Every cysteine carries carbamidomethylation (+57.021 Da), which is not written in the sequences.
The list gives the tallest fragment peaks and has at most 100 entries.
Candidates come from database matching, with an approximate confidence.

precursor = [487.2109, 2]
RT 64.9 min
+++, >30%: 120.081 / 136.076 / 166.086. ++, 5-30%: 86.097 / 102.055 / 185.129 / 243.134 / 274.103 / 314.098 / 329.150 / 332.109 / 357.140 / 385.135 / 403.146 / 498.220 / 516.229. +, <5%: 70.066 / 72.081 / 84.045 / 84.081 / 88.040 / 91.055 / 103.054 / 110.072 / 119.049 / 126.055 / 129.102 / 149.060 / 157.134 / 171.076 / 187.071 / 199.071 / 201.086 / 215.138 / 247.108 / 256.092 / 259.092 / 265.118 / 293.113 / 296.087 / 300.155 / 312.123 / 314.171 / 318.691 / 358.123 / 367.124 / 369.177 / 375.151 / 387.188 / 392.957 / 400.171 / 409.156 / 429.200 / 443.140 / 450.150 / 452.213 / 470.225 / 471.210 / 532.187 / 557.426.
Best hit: ESDALEYF [confident]
Modifications: none | Calculated monoisotopic mass: 972.4076 Da | Matched intensity: 86% | Backbone bonds with an ion: 5 of 7 | Precursor neutral mass: 972.407 Da | Order taken from the database: E1-D3
What each peak is: 166.086: y1; 329.150: y2; 332.109: b3; 403.146: b4; 516.229: b5; 199.071: b2-H2O; 314.098: b3-H2O; 385.135: b4-H2O; 498.220: b5-H2O; 102.055: a1; 375.151: a4; 157.134: int AL-CO; 185.129: int AL; 187.071: int DA; 215.138: int LE-CO; 243.134: int LE; 256.092: int SDA-H2O; 265.118: int EY-CO; 274.103: int SDA; 293.113: int EY; 300.155: int DAL; 314.171: int ALE; 387.188: int SDAL; 429.200: int DALE; 84.045: E-H2O immonium; 86.097: L/I immonium; 88.040: D immonium; 120.081: F immonium; 136.076: Y immonium

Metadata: Source species: Schistosoma mansoni. Enzyme: trypsin.